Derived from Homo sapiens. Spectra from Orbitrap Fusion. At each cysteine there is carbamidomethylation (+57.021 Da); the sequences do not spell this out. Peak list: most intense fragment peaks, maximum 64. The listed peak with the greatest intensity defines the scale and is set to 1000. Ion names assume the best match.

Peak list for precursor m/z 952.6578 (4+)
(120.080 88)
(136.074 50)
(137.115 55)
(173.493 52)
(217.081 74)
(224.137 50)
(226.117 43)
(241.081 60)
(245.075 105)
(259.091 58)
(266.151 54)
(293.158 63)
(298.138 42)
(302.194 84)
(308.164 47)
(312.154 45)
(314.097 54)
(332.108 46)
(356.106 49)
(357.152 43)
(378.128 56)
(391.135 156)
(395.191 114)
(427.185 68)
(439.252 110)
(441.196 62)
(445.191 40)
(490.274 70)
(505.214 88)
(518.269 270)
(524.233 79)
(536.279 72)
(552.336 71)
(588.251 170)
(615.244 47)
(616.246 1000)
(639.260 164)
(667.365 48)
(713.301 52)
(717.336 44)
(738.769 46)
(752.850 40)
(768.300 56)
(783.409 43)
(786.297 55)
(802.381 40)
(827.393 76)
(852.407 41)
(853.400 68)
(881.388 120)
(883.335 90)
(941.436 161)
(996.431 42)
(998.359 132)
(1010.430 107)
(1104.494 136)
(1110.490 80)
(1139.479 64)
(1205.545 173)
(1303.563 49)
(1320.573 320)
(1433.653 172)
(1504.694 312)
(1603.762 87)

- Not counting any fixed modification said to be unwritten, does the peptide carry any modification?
  Yes: a heavy SILAC label on R2, phosphorylation on S3 and a heavy SILAC label on K32.

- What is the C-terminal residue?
  Lysine, K.

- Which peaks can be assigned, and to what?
  302.19 (y2 +FK(+8)); 439.25 (y3 +H); 552.34 (y4 +L); 667.37 (y5 +D); 827.39 (y6 +C); 941.44 (y7 +N); 1104.49 (y8 +Y); 1205.55 (y9 +T); 1320.57 (y10 +D); 1433.65 (y11 +I); 717.34 (y11^2); 1504.69 (y12 +A); 752.85 (y12^2); 1603.76 (y13 +V); 802.38 (y13^2); 224.14 (b2 +GR(+10)); 391.14 (b3 +S(ph)); 616.25 (b5 +PQ); 713.30 (b6 +P); 357.15 (b6^2); 881.39 (b8 +PA); 441.20 (b8^2); 1010.43 (b9 +E); 1139.48 (b10 +E); 137.12 (y1-H2O); 293.16 (b3-H3PO4); 518.27 (b5-H3PO4); 308.16 (b6-H3PO4^2); 783.41 (b8-H3PO4); 588.25 (a5); 853.40 (a8); 217.08 (internal DT); 226.12 (internal PQ); 241.08 (internal EE-H2O); 245.08 (internal ED); 259.09 (internal EE); 266.15 (internal PPA); 298.14 (internal PAE); 314.10 (internal DDT-H2O); 332.11 (internal DDT); 378.13 (internal DDF); 395.19 (internal PPAE); 427.19 (internal PAEE); 445.19 (internal DDTL); 524.23 (internal PPAEE); 639.26 (internal PPAEED); 120.08 (Imm-F); 136.07 (Imm-Y)

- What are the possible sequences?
  #1 GR(+10)S(ph)PQPPAEEDEDDFDDTLVAIDTYNCDLHFK(+8): 99%

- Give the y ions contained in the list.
  y2, y3, y4, y5, y6, y7, y8, y9, y10, y11, y12 and y13.